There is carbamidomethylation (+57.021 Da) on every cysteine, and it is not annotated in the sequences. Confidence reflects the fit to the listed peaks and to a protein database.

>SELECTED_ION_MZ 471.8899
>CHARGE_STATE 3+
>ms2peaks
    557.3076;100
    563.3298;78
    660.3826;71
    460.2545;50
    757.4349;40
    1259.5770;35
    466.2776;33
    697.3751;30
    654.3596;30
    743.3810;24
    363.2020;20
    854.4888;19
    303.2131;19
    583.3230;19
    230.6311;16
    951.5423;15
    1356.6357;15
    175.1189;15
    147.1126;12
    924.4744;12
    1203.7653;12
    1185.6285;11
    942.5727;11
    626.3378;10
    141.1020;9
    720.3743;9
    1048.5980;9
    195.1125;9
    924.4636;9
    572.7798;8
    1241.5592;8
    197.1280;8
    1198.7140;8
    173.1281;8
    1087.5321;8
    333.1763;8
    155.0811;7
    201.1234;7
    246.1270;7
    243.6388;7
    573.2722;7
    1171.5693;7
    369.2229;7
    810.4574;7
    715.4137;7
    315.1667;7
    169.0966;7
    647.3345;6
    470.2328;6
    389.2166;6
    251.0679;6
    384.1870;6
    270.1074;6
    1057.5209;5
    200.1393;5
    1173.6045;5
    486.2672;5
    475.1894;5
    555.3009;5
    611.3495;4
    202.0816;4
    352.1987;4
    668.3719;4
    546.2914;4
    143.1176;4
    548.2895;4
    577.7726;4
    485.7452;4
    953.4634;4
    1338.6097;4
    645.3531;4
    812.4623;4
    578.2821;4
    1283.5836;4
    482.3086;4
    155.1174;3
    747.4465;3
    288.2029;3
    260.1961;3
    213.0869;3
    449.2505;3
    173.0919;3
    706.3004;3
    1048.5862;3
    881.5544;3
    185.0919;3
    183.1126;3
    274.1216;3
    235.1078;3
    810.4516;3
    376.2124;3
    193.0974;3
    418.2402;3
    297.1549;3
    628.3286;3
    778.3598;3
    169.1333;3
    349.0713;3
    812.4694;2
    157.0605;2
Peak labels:
y1: 147.1126
y3: 333.1763
y4: 470.2328
y5: 583.3230
y6: 720.3743
y8: 924.4636
y9: 1087.5321
y10^2+: 572.7798
y11: 1259.5770
y12: 1356.6357
b2: 155.0811
b3: 270.1074
y3-H2O: 315.1667
y11-H2O: 1241.5592
y12-H2O: 1338.6097
Putative peptide: GPN(+0.98)GYGFHLHGEK (0.90)
Modifications: deamidation on N3
Formula: C64H88N18O19
Calculated monoisotopic mass: 1412.6473 Da
Precursor error: +0.4 ppm
Bonds covered: 10 of 12
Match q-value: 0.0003
Protein match: Na(+)/H(+) exchange regulatory cofactor NHE-RF1 (NHERF1, O14745)
Taxon: Homo sapiens

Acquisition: The specimen is from Homo sapiens. The sample: material: kidney glomeruli (laser-microdissected, FFPE biopsy); clinical group: membranous nephropathy. The proteins had been digested by trypsin. The peptides were measured on Q Exactive.